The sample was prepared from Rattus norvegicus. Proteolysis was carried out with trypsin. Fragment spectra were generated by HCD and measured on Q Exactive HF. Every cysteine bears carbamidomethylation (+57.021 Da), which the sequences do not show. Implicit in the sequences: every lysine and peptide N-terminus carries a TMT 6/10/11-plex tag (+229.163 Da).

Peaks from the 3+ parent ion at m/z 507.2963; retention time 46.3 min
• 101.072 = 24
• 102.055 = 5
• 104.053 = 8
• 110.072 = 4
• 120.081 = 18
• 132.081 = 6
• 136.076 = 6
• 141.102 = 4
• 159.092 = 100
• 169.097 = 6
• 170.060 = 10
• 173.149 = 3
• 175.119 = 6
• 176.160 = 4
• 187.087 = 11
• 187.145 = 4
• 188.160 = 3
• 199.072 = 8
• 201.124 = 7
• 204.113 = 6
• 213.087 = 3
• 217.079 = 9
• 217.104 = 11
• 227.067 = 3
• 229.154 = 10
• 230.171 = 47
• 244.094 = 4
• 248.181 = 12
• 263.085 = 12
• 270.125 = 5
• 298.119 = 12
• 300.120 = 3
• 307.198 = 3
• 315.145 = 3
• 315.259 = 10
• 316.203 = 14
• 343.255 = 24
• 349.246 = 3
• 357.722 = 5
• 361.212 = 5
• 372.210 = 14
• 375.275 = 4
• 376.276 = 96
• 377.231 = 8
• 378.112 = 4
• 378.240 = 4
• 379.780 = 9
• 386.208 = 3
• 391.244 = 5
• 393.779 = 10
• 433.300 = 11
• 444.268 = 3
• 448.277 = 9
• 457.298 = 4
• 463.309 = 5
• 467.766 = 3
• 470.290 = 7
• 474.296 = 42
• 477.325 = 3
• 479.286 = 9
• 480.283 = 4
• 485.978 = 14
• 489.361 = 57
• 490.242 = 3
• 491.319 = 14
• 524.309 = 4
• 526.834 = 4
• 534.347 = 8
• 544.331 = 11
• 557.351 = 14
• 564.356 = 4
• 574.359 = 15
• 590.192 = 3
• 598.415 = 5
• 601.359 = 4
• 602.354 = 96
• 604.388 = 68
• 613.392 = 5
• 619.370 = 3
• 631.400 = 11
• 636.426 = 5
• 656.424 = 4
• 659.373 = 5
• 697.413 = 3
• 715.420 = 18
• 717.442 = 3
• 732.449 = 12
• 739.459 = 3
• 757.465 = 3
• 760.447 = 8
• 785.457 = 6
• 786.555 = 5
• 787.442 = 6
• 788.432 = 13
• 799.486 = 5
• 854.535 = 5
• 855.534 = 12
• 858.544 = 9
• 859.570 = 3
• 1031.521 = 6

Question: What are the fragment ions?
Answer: 376.28 = y1 +K | 489.36 = y2 +I | 604.39 = y3 +D | 732.45 = y4 +Q | 343.26 = b1 +I | 474.30 = b2 +M | 602.35 = b3 +Q | 788.43 = b4 +W | 1031.52 = b6 +QD | 715.42 = y4-NH3 | 357.72 = y4-H2O++ | 315.26 = a1 | 574.36 = a3 | 244.09 = QD internal | 315.15 = QW internal | 101.07 = immonium Q | 104.05 = immonium M | 159.09 = immonium W | 230.17 = whole tag

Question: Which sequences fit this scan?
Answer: IMQWQDIK [0.99]

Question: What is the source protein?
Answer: Murinoglobulin-1 (Mug1, Q03626), residues 175 to 182 (shared; other genes: 1).

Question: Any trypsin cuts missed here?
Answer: Missed cleavages: none.

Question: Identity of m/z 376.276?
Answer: mz=376.276; ion=y1; description=the last residue (K), charge 1+

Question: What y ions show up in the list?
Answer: y1, y2, y3 and y4.